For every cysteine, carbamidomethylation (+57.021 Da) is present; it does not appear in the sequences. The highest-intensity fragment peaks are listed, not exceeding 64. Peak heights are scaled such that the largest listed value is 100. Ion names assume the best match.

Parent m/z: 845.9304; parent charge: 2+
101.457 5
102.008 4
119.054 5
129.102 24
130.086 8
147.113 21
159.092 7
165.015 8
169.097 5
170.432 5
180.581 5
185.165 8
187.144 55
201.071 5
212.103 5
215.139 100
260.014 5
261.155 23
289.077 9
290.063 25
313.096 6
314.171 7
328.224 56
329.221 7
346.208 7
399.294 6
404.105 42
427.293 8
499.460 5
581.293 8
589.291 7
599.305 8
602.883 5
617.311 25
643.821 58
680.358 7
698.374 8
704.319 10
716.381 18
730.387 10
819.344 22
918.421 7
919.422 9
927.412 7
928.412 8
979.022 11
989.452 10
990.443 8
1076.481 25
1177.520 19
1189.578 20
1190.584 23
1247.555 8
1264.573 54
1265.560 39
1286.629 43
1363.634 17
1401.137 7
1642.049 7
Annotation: {"129.102": "y1-H2O", "130.086": "y1-NH3", "147.113": "y1", "187.144": "a2", "215.139": "b2", "328.224": "b3", "346.208": "y3", "399.294": "a4", "427.293": "b4", "589.291": "y5", "704.319": "y6", "819.344": "y7", "918.421": "y8", "989.452": "y9", "1076.481": "y10", "1177.520": "y11", "1247.555": "y12-NH3", "1264.573": "y12", "1363.634": "y13"}
Candidate sequences: {"TLLVSTSAVDN(deam)NEAQK": 0.90, "TLLVSTSAVDNN(deam)EAQK": 0.10}
PTMs: deamidation on N11
Calculated monoisotopic mass: 1689.8421 Da
Matched intensity: 47%
Cleavages seen: 12 of 15
Observed mass: 1689.846 Da
Residues the ladder does not order: T1-L2, N12-E13, A14-Q15

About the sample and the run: Organism of origin: Homo sapiens. Sample details: method: Q Exactive, LC-MS/MS. Protease used: trypsin. Peptides were fragmented with HCD.